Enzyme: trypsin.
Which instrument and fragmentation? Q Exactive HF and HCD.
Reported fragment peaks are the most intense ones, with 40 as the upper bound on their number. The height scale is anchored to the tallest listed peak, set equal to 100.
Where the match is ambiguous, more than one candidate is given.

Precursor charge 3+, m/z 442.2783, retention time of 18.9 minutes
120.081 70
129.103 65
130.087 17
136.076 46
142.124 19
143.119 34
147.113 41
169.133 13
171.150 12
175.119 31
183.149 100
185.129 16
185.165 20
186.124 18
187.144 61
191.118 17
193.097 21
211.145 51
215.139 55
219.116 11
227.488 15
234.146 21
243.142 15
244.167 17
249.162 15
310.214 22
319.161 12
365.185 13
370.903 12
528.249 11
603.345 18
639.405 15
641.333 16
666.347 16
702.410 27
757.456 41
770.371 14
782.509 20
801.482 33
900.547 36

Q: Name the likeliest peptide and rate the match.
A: LTPIVVVNKVDK
Confidence: 99%

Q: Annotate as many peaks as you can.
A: 147.11 y1, 603.35 y5, 702.41 y6, 801.48 y7, 900.55 y8, 370.90 y10^3, 215.14 b2, 129.10 y1-H2O, 130.09 y1-NH3, 187.14 a2, 310.21 internal PIV